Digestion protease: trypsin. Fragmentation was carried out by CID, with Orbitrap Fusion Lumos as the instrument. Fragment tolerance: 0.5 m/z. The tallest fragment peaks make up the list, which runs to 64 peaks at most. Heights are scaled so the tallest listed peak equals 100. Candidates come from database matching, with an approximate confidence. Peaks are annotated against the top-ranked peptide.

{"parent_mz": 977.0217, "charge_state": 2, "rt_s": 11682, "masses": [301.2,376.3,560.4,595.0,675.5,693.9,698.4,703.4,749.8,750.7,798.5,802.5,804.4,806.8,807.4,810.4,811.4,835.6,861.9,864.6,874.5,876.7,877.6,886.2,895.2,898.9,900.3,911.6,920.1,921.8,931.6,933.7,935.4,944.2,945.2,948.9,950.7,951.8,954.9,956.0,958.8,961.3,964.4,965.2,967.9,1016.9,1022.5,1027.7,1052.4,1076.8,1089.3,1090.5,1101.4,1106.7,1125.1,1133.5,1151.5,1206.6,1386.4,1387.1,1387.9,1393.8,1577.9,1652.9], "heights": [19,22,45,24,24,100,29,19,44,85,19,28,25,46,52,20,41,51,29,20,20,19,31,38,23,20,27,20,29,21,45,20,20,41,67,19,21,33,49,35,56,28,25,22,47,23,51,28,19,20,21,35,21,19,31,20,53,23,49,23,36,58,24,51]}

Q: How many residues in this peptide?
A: The peptide has 14 residues.

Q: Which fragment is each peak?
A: b1 at 301.2; y1 at 376.3; y3 at 560.4; y4 at 675.5; b5 at 703.4; b6 at 802.5; y5 at 804.4; b7 at 931.6; y6 at 935.4; precursor-18^2 at 967.9; y7 at 1022.5; y8-18 at 1133.5; y8 at 1151.5; b11 at 1393.8; b13 at 1577.9; y13 at 1652.9

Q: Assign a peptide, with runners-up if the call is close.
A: [TMT6plex]-APSFAVESMEDALK[TMT6plex]
Est. probability: 0.99

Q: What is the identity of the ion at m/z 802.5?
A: The signal at m/z 802.5 is annotated b6: the first 6 residues (APSFAV), charge 1+.